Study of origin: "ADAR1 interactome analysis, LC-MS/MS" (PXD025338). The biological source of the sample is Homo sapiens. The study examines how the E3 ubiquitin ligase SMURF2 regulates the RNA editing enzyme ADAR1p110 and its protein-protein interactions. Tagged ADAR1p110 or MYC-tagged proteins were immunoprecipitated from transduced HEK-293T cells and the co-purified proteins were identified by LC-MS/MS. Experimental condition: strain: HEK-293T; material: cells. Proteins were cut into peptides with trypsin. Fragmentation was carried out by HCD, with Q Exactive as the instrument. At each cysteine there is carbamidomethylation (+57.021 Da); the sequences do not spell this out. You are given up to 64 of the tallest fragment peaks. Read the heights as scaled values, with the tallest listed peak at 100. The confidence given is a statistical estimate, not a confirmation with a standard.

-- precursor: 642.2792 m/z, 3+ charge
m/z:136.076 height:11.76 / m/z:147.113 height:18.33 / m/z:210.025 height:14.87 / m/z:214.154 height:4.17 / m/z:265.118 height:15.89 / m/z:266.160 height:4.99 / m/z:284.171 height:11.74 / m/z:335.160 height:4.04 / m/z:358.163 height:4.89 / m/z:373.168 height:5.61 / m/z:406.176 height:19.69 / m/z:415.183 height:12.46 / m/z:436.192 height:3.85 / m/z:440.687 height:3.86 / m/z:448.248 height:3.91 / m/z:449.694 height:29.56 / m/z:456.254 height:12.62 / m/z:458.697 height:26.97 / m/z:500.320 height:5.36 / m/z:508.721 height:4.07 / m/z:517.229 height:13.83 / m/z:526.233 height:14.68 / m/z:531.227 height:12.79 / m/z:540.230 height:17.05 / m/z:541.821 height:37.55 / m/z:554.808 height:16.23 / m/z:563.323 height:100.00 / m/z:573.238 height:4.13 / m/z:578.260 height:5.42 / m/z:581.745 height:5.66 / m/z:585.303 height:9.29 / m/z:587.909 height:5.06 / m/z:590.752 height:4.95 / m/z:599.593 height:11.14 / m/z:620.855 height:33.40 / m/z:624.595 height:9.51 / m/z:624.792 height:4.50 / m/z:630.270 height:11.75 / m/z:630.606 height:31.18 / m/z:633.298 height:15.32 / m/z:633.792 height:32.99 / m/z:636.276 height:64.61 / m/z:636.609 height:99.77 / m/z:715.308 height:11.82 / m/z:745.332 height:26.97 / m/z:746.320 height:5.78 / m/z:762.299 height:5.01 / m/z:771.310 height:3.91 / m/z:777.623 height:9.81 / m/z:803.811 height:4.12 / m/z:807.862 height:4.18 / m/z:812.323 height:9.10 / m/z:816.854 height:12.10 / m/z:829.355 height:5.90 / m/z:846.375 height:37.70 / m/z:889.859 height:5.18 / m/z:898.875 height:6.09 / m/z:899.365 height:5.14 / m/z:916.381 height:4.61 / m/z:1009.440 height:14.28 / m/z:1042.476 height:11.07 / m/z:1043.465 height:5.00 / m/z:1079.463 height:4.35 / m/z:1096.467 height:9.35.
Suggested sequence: EYERHNSYTCEATHK 0.99
Calculated monoisotopic mass: 1923.8170 Da | Error: -0.6 ppm | Matched intensity: 56% | Bond coverage: 11 of 14 | Order not shown by the fragments: E1-Y2, E3-R4, A12-T13
Interpreted peaks:
136.08  Y immonium
147.11  y1+
265.12  a2+
266.16  y2-H2O+
284.17  y2+
358.16  b5++
373.17  y6++
406.18  b6-H2O++
415.18  b6++
449.69  b7-H2O++
456.25  y4+
458.70  b7++
531.23  b8-H2O++
540.23  b8++
578.26  b4+
581.75  b9-H2O++
585.30  y5+
590.75  b9++
636.28  precursor-H2O+++
636.61  precursor-NH3+++
715.31  b5+
745.33  y6+
762.30  b12-NH3++
807.86  y13-H2O++
812.32  b6-NH3+
816.85  y13++
829.36  b6+
846.38  y7+
889.86  b14++
899.37  b7-NH3+
916.38  b7+
1009.44  y8+
1079.46  b8+
1096.47  y9+